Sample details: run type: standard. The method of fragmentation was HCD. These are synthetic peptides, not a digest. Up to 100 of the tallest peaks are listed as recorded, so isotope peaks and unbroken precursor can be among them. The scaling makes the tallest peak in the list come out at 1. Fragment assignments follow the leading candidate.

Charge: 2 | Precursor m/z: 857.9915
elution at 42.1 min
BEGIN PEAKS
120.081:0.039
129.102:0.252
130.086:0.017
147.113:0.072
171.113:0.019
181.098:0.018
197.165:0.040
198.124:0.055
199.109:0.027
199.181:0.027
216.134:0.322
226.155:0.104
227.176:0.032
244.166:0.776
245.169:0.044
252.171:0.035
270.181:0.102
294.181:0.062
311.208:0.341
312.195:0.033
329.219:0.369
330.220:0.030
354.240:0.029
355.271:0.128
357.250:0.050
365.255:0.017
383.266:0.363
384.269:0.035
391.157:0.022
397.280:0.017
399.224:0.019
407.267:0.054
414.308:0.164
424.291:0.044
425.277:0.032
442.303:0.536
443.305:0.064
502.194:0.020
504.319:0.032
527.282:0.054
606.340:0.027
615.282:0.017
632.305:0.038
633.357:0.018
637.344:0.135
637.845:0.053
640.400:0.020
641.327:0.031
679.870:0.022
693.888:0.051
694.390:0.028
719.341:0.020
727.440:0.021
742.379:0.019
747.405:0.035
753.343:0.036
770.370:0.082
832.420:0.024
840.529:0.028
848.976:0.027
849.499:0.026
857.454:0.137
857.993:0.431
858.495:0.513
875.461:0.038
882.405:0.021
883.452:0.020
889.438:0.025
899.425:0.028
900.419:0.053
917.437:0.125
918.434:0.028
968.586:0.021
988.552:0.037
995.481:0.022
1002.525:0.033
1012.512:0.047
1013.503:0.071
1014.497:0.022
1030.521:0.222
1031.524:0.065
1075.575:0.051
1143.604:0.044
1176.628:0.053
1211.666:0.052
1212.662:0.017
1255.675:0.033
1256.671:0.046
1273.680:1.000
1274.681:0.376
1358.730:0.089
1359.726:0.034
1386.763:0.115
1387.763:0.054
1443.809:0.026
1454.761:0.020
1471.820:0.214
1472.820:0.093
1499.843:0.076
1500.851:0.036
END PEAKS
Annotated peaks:
imm F: 120.08
y(1)-H2O: 129.10
y(1)-NH3: 130.09
y(1): 147.11
b(2)-H2O: 198.12
b(2)-NH3: 199.11
int LL-CO: 199.18
b(2): 216.13
y(2)-H2O: 226.16
int LL: 227.18
y(2): 244.17
y(2) isotope: 245.17
b(3)-H2O: 311.21
b(3)-NH3: 312.20
b(3): 329.22
b(3) isotope: 330.22
int KLL: 355.27
y(3): 357.25
int LPTS: 399.22
a(4): 414.31
b(4)-H2O: 424.29
b(4)-NH3: 425.28
b(4): 442.30
b(4) isotope: 443.31
y(4): 504.32
int PTSLQ: 527.28
b(11)^2: 606.34
y(5): 633.36
y(11)^2: 637.34
y(11)^2 isotope: 637.85
b(6): 640.40
int PTSLQN: 641.33
b(12)^2: 679.87
y(12)^2: 693.89
y(12)^2 isotope: 694.39
b(7): 727.44
y(6): 747.41
prec^2: 857.99
prec^2 isotope: 858.50
y(7): 875.46
b(9): 968.59
y(8): 988.55
y(9): 1075.58
y(10): 1176.63
b(11): 1211.67
b(11) isotope: 1212.66
y(11)-H2O: 1255.68
y(11)-H2O isotope: 1256.67
y(11): 1273.68
y(11) isotope: 1274.68
b(12): 1358.73
b(12) isotope: 1359.73
y(12): 1386.76
y(12) isotope: 1387.76
b(13): 1471.82
b(13) isotope: 1472.82
y(13): 1499.84
y(13) isotope: 1500.85
First choice: SKLLPTSLQNEFIPK
Match confidence: high, 99%
Other candidates: none close
Modified residues: none
Calculated monoisotopic mass: 1713.9665 Da
Error: +1.1 ppm
Share of listed intensity explained: 78%
Cleavages seen: 13 of 14
Precursor neutral mass: 1713.968 Da